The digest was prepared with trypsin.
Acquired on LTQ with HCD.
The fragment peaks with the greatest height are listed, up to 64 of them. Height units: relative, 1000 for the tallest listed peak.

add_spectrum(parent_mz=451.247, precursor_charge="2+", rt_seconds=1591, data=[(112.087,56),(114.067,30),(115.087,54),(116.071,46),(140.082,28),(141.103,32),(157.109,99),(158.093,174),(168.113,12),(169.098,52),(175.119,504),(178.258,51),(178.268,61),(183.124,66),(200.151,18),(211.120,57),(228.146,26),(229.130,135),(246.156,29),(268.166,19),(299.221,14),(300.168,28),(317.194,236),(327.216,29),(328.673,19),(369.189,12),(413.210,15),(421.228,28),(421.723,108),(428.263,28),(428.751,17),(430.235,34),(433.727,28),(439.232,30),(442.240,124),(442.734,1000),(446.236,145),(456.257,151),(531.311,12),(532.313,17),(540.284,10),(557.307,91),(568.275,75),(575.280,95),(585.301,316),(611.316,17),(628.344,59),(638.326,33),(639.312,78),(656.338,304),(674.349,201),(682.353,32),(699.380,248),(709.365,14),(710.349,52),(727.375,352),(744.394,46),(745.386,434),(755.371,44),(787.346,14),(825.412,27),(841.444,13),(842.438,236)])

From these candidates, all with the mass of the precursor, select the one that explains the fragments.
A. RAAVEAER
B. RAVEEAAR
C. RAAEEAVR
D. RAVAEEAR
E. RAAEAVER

B
Matched b and y ions stand at 5 for A, 14 for B, 5 for C, 10 for D and 5 for E.

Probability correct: 99%
Peaks accounted for: {"442.734": "precursor-NH3 2+", "175.119": "y1", "745.386": "y7", "727.375": "b7", "585.301": "b5", "656.338": "b6", "699.380": "a7", "317.194": "y3", "674.349": "y6", "158.093": "y1-NH3", "456.257": "b4", "446.236": "y4", "229.130": "y2-NH3", "442.240": "precursor-H2O 2+", "157.109": "y1-H2O", "575.280": "y5", "557.307": "a5", "639.312": "b6-NH3", "568.275": "b5-NH3", "628.344": "a6", "211.120": "b2-NH3", "112.087": "immonium R-NH3", "710.349": "b7-NH3", "638.326": "b6-H2O", "439.232": "b4-NH3", "327.216": "b3", "246.156": "y2", "300.168": "y3-NH3", "428.263": "a4", "228.146": "b2", "328.673": "b6 2+", "200.151": "a2", "709.365": "b7-H2O", "299.221": "a3"}